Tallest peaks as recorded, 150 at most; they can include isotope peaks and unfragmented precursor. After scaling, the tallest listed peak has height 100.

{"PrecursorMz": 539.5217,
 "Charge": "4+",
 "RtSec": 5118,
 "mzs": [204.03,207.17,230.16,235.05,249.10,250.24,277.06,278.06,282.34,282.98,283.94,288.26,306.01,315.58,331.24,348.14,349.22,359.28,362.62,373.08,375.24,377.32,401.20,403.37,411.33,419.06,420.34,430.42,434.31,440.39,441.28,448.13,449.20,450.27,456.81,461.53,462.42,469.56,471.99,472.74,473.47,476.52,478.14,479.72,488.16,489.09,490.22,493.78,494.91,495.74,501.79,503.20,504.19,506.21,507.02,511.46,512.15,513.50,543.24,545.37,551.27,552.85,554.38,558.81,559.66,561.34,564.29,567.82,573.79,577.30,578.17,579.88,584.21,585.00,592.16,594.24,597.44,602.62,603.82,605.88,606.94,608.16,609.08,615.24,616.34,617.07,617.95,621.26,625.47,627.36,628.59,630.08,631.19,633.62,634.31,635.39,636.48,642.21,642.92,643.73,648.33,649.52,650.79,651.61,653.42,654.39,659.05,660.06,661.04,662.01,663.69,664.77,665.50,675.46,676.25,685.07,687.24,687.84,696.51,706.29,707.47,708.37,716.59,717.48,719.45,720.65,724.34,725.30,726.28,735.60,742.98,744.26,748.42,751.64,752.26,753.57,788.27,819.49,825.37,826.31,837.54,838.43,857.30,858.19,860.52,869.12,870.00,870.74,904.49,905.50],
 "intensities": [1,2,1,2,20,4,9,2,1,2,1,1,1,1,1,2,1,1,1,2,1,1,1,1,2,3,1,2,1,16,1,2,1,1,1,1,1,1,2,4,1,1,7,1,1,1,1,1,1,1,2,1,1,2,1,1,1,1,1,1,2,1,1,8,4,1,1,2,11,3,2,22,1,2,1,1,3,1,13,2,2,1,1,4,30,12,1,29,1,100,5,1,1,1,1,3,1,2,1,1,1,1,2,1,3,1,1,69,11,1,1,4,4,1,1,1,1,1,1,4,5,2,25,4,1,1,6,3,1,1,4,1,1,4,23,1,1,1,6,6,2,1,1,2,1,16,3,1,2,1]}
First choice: YLAASFALSN[Deamidated]GDRPHLM[Oxidation]KF
Probability: 95%
Modified residues: deamidation on N10 and oxidation on M17
Calculated mass: 2154.0568 Da
Error: +0.4 ppm
Explained intensity: 60%
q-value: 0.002
Taxon: Schizosaccharomyces pombe
Precursor neutral mass: 2154.058 Da
Residues the ladder does not order: Y1-L2, G11-F19
Annotation:
m/z 249.10: a2
m/z 277.06: b2
m/z 348.14: b3
m/z 440.39: y11+++
m/z 558.81: y9++
m/z 573.79: y15-H2O+++
m/z 579.88: y15+++
m/z 616.34: y10++
m/z 627.36: y17+++
m/z 635.39: b6-H2O
m/z 636.48: b6-H2O M+1
m/z 653.42: b6
m/z 654.39: b6 M+1
m/z 660.06: y11++
m/z 706.29: b7-H2O
m/z 716.59: y12++
m/z 724.34: b7
m/z 725.30: b7 M+1
m/z 752.26: y13++
m/z 825.37: y14++
m/z 837.54: b8
m/z 838.43: b8 M+1
m/z 869.12: y15++

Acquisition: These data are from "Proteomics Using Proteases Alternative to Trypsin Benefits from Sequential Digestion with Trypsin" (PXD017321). This one is from Schizosaccharomyces pombe OY26. The sample: strain: oy26; material: whole cell lysate; extract: in-gel digest with GluC. The protein sample was treated with Glu-C for digestion. Mass spectrometer: LTQ Orbitrap Elite. Fragmentation method: CID. The fragment scans are low resolution (about ±0.5 m/z).